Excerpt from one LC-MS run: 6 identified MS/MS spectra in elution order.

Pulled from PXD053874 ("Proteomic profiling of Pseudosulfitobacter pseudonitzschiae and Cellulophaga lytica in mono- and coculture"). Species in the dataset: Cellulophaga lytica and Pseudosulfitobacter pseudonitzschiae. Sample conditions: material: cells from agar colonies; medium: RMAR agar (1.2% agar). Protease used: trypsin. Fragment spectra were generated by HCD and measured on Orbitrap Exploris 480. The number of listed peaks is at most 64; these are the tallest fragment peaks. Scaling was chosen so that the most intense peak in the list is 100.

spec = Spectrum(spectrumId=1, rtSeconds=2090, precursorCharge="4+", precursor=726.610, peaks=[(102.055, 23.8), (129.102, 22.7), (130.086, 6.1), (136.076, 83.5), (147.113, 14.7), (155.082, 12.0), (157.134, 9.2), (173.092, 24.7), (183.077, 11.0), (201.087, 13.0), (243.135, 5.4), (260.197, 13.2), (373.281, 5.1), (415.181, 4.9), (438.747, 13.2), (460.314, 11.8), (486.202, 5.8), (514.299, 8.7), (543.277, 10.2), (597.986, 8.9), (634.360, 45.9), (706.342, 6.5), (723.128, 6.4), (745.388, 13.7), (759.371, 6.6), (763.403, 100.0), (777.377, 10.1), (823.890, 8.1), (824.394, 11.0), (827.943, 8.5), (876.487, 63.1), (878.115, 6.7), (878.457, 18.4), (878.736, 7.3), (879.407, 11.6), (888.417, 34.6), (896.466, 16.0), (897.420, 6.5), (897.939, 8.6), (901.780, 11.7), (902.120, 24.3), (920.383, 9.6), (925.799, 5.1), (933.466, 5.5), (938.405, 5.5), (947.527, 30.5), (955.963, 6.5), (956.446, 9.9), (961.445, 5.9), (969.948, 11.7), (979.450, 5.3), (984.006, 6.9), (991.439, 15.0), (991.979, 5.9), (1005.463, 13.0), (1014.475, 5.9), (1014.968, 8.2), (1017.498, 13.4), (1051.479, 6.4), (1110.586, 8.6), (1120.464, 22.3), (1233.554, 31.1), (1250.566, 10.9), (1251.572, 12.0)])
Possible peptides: {"EAAGNTHQEAELKGVEEYAIEC[+71.0371]SILK": 0.90}
Assignments: 102.055 -> a1, 129.102 -> y1-H2O, 130.086 -> y1-NH3, 136.076 -> immonium Y, 147.113 -> y1, 173.092 -> a2, 183.077 -> b2-H2O, 201.087 -> b2, 243.135 -> int(EL), 260.197 -> y2, 373.281 -> y3, 415.181 -> int(GVEE), 438.747 -> y7^2+, 460.314 -> y4, 634.360 -> y5, 745.388 -> y6-H2O, 759.371 -> b15-H2O^2+, 763.403 -> y6, 823.890 -> b16-H2O^2+, 824.394 -> b16-NH3^2+, 876.487 -> y7, 888.417 -> b17-H2O^2+, 897.420 -> b17^2+, 901.780 -> y24^3+, 902.120 -> y24^3+ M+1, 920.383 -> b9-H2O, 938.405 -> b9, 947.527 -> y8, 969.948 -> b18-H2O^2+, 1005.463 -> b19-H2O^2+, 1014.475 -> b19^2+, 1014.968 -> b19^2+ M+1, 1110.586 -> y9, 1120.464 -> b11-H2O, 1233.554 -> b12-H2O, 1251.572 -> b12

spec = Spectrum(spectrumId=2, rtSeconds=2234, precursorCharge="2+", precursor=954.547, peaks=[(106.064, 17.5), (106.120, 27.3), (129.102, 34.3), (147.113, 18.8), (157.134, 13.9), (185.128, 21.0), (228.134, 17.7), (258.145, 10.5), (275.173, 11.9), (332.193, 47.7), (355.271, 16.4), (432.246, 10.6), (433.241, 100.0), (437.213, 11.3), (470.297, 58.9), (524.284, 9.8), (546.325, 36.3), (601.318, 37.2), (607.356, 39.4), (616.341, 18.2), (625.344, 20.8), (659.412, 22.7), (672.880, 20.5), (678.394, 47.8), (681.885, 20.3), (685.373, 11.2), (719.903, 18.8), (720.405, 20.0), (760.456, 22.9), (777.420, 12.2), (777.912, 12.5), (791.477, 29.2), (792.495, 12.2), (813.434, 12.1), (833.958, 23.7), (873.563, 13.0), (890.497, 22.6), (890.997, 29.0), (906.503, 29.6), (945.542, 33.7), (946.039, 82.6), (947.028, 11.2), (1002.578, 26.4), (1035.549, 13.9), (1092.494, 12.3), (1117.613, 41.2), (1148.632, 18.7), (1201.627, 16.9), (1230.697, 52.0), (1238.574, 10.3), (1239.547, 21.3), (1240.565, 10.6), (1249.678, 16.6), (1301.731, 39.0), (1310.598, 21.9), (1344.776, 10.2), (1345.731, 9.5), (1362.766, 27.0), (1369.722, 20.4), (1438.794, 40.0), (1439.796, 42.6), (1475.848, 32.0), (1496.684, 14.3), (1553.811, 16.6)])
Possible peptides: {"KLIDHAIDELTLITGQK": 0.99}
PTMs: none | Formula: C85H146N22O27 | Calculated monoisotopic mass: 1907.0728 Da | Intensity explained: 79% | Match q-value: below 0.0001
Assignments: 129.102 -> y1-H2O, 147.113 -> y1, 157.134 -> int(AI-CO), 185.128 -> int(AI), 258.145 -> y2-NH3, 275.173 -> y2, 332.193 -> y3, 355.271 -> b3, 433.241 -> y4, 437.213 -> int(IDHA), 470.297 -> b4, 546.325 -> y5, 607.356 -> b5, 616.341 -> b11-H2O^2+, 625.344 -> b11^2+, 659.412 -> y6, 672.880 -> b12-H2O^2+, 678.394 -> b6, 681.885 -> b12^2+, 719.903 -> y13^2+, 720.405 -> y13^2+ M+1, 760.456 -> y7, 777.420 -> y14^2+, 791.477 -> b7, 833.958 -> y15^2+, 890.497 -> y16^2+, 890.997 -> y16^2+ M+1, 906.503 -> b8, 945.542 -> prec-H2O^2+, 946.039 -> prec-NH3^2+, 1002.578 -> y9, 1035.549 -> b9, 1117.613 -> y10, 1148.632 -> b10, 1230.697 -> y11, 1249.678 -> b11, 1301.731 -> y12, 1345.731 -> b12-NH3, 1362.766 -> b12, 1438.794 -> y13, 1439.796 -> y13 M+1, 1475.848 -> b13, 1553.811 -> y14

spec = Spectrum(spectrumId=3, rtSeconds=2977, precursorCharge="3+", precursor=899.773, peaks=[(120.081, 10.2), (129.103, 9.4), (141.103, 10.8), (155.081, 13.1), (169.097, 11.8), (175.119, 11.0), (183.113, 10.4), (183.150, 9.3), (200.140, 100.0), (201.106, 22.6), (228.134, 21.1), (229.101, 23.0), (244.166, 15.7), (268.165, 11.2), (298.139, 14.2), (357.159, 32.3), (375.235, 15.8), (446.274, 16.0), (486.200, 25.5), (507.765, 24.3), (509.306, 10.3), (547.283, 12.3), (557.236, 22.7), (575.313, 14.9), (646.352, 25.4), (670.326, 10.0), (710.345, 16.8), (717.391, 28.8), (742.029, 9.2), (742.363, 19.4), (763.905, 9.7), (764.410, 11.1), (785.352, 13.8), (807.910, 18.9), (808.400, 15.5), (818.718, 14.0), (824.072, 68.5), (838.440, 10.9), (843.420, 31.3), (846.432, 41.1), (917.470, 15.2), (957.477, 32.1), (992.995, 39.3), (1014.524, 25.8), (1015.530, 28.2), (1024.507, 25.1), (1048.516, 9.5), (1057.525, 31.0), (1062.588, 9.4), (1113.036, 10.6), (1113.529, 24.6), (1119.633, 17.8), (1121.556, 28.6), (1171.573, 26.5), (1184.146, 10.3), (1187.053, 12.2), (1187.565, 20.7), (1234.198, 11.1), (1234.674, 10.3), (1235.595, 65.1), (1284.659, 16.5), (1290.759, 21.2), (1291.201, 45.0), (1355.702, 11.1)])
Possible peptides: {"NIPMQEALDAGAMALFGEKYGDTVR": 0.99}
PTMs: none | Formula: C117H185N31O38S2 | Calculated monoisotopic mass: 2696.2938 Da | Intensity explained: 54% | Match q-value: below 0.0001
Assignments: 120.081 -> immonium F, 175.119 -> y1, 200.140 -> a2, 201.106 -> int(PM-CO), 228.134 -> b2, 229.101 -> int(PM), 357.159 -> int(PMQ), 375.235 -> y3, 486.200 -> int(PMQE), 547.283 -> y5, 557.236 -> int(PMQEA), 670.326 -> int(PMQEAL), 710.345 -> y6, 807.910 -> y15^2+, 838.440 -> y7, 843.420 -> y16^2+, 957.477 -> y18^2+, 992.995 -> y19^2+, 1024.507 -> y9, 1048.516 -> y20-H2O^2+, 1057.525 -> y20^2+, 1113.036 -> y21-NH3^2+, 1113.529 -> y21-NH3^2+ M+1, 1121.556 -> y21^2+, 1171.573 -> y10, 1187.053 -> y22^2+, 1187.565 -> y22^2+ M+1, 1235.595 -> y23^2+, 1284.659 -> y11, 1355.702 -> y12
Probable second peptide in the scan: GPIVAAILEKDNAVEDFRALIGATNPAEAAEGTIR, charge 4, m/z 898.98; its peaks: 155.081 -> b2, 268.165 -> b3, 446.274 -> y4, 509.306 -> b6, 575.313 -> y5, 646.352 -> y6, 717.391 -> y7, 846.432 -> y8, 917.470 -> y9, 1014.524 -> y10

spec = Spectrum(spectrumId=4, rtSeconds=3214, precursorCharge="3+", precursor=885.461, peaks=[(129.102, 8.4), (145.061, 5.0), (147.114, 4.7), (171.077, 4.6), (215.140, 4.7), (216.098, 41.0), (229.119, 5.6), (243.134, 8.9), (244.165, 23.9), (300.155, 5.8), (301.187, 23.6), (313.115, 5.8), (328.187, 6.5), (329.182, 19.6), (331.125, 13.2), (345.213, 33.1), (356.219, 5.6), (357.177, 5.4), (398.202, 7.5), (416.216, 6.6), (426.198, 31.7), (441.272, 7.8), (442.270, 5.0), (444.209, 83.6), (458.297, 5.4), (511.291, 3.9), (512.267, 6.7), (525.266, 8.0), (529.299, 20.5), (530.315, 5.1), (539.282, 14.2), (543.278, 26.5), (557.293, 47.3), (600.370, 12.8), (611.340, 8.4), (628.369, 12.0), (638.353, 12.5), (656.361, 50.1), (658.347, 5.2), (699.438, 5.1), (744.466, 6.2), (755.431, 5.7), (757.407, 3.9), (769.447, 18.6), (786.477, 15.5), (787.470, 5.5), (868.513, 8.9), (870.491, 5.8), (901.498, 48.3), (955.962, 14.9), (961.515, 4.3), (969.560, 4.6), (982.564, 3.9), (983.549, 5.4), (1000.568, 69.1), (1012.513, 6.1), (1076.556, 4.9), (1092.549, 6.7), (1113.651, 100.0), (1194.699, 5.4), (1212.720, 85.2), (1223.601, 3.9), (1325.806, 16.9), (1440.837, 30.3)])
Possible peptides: {"LELFKLPDFINTMMENKWLGSK": 0.90}
PTMs: none | Formula: C123H192N28O33S2 | Calculated monoisotopic mass: 2653.3648 Da | Intensity explained: 7% | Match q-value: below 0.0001
Assignments: 129.102 -> y1-H2O, 147.114 -> y1, 215.140 -> a2, 243.134 -> b2, 356.219 -> b3, 744.466 -> b6, 955.962 -> y16^2+, 961.515 -> y8, 1012.513 -> y17^2+, 1076.556 -> y18^2+, 1092.549 -> y9, 1223.601 -> y10
Probable second peptide in the scan: SGAIDIVIVDSVAALTPK, charge 2, m/z 885.01; its peaks: 145.061 -> b2, 216.098 -> b3, 244.165 -> y2, 329.182 -> b4, 345.213 -> y3, 444.209 -> b5, 458.297 -> y4, 557.293 -> b6, 600.370 -> y6, 656.361 -> b7, 699.438 -> y7, 769.447 -> b8, 786.477 -> y8, 868.513 -> b9, 901.498 -> y9, 983.549 -> b10, 1000.568 -> y10, 1113.651 -> y11, 1212.720 -> y12, 1325.806 -> y13, 1440.837 -> y14

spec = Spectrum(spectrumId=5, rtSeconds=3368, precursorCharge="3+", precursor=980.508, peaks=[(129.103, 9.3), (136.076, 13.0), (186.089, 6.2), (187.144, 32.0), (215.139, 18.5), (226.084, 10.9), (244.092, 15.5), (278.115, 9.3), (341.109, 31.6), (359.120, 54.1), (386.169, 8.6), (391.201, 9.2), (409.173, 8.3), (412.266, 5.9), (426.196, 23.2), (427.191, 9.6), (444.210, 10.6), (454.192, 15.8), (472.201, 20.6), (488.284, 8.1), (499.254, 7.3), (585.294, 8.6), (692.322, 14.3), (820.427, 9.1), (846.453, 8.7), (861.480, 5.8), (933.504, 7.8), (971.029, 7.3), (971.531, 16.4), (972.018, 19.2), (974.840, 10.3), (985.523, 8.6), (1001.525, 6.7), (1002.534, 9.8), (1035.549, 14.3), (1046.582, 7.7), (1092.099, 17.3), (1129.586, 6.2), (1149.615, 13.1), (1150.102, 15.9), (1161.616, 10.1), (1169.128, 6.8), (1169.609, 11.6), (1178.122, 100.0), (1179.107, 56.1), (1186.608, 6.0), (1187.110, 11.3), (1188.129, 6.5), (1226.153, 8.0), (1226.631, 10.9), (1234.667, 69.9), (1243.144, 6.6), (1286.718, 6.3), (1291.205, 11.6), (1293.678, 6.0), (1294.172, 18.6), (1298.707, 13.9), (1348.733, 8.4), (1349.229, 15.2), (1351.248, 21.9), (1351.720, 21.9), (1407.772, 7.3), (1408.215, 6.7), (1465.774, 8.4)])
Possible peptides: {"ENDILGDLESYFRLIDILKSNNETK": 0.99}
PTMs: none | Formula: C129H207N33O45 | Calculated monoisotopic mass: 2938.4924 Da | Intensity explained: 56% | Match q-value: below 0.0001
Assignments: 129.103 -> y1-H2O, 136.076 -> immonium Y, 226.084 -> b2-H2O, 244.092 -> b2, 341.109 -> b3-H2O, 359.120 -> b3, 444.210 -> a4, 454.192 -> b4-H2O, 472.201 -> b4, 585.294 -> b5, 692.322 -> y6, 820.427 -> y7, 933.504 -> y8, 971.029 -> y16^2+, 971.531 -> y16^2+ M+1, 974.840 -> prec-NH3^3+, 1035.549 -> y17^2+, 1046.582 -> y9, 1092.099 -> y18^2+, 1149.615 -> y19^2+, 1161.616 -> y10, 1169.128 -> y20-H2O^2+, 1169.609 -> y20-NH3^2+, 1178.122 -> y20^2+, 1226.153 -> y21-NH3^2+, 1234.667 -> y21^2+, 1291.205 -> y22^2+, 1348.733 -> y23^2+, 1349.229 -> y23^2+ M+1

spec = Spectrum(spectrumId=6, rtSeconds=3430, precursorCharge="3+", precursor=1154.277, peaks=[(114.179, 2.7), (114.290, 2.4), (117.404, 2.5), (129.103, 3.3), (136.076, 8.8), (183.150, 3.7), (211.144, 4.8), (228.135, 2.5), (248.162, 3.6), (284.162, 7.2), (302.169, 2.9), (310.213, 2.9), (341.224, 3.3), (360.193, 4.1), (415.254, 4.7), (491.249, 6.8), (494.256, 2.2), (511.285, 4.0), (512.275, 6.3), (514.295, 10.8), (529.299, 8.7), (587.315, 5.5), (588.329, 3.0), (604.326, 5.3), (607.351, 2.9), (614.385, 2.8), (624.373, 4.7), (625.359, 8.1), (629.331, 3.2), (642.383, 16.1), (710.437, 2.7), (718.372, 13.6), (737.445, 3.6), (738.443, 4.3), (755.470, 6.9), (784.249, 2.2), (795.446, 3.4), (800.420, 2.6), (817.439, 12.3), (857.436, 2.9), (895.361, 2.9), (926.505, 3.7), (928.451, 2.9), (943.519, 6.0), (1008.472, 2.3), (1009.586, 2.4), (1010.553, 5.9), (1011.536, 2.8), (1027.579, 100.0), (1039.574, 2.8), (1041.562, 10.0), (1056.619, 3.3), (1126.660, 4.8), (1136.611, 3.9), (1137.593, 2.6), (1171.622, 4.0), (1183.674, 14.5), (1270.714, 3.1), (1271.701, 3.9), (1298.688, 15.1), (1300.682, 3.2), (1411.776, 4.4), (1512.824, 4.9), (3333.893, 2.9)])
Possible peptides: {"STLLNILGMLDVLDEGTYTLDGVPIVNLNETK": 0.99}
PTMs: none | Formula: C153H254N36O52S | Calculated monoisotopic mass: 3459.8059 Da | Intensity explained: 84% | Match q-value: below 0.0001
Assignments: 129.103 -> y1-H2O, 136.076 -> immonium Y, 183.150 -> int(PI-CO), 211.144 -> int(PI), 228.135 -> int(LN), 248.162 -> y2, 284.162 -> b3-H2O, 302.169 -> b3, 310.213 -> int(VPI), 415.254 -> b4, 491.249 -> y4, 511.285 -> b5-H2O, 512.275 -> b5-NH3, 514.295 -> y9^2+, 529.299 -> b5, 587.315 -> y5-NH3, 604.326 -> y5, 614.385 -> a6, 624.373 -> b6-H2O, 625.359 -> b6-NH3, 642.383 -> b6, 718.372 -> y6, 737.445 -> b7-H2O, 738.443 -> b7-NH3, 755.470 -> b7, 795.446 -> b8-NH3, 800.420 -> y7-NH3, 817.439 -> y7, 926.505 -> b9-NH3, 943.519 -> b9, 1009.586 -> y9-H2O, 1010.553 -> y9-NH3, 1027.579 -> y9, 1039.574 -> b10-NH3, 1056.619 -> b10, 1126.660 -> y10, 1136.611 -> y21-H2O^2+, 1171.622 -> b11, 1183.674 -> y11, 1270.714 -> b12, 1298.688 -> y12, 1411.776 -> y13, 1512.824 -> y14